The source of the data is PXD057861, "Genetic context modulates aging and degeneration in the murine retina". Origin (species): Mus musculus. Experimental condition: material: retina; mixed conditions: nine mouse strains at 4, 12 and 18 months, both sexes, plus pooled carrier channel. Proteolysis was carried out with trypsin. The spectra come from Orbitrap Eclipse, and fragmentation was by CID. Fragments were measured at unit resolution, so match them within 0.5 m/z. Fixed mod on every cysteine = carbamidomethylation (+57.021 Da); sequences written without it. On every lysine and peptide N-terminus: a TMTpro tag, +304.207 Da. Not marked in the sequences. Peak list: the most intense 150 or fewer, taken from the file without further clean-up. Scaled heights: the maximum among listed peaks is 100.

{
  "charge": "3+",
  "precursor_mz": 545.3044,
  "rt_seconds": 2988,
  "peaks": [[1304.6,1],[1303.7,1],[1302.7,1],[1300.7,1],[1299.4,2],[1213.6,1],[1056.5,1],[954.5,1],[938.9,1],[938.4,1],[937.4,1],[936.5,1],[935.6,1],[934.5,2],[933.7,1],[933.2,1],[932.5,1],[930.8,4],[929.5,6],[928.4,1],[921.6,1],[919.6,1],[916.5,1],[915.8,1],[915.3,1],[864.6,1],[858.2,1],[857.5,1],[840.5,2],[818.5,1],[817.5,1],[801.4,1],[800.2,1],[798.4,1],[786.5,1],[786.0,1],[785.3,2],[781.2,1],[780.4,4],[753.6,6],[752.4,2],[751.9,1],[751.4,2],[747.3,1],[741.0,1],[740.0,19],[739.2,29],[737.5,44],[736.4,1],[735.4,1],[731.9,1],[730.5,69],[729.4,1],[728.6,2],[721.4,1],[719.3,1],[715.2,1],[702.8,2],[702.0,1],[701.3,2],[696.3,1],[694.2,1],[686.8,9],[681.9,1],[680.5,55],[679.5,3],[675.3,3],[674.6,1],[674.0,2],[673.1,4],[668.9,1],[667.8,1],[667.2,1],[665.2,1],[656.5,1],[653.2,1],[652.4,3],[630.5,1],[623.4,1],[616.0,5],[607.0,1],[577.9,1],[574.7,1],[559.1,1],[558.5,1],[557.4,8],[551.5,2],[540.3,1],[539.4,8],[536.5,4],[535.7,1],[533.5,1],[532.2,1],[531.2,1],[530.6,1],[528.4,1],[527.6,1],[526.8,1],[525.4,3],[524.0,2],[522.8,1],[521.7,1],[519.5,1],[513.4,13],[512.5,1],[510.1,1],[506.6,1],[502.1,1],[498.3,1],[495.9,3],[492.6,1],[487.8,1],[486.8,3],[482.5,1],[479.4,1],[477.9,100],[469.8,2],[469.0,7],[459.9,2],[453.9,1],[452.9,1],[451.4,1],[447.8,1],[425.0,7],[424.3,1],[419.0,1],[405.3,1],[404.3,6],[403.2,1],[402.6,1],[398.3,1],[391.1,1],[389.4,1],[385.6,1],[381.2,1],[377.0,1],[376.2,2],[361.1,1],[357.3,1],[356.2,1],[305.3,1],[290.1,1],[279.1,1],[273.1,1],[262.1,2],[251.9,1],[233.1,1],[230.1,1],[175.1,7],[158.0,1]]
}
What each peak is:
- 175.1: y1
- 557.4: y5
- 477.9: y9^2
- 616.0: y11^2
- 404.3: b1
- 551.5: b2
- 680.5: b3
- 673.1: b10^2
- 730.5: b11^2
- 752.4: y7-18
- 469.0: y9-18^2
- 652.4: a3
- 405.3: b1 13C
- 558.5: y5 13C
Leading candidate: VFEPSGRPAVDR
Probability: 0.99
Other contenders: none close
Theoretical neutral mass: 1632.8908 Da
Mass error: +0.3 ppm
Matched intensity: 50%
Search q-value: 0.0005
Protein: Retinal-specific phospholipid-transporting ATPase ABCA4 (Abca4, O35600)
Protein positions: 937-948
Measured neutral mass: 1632.891 Da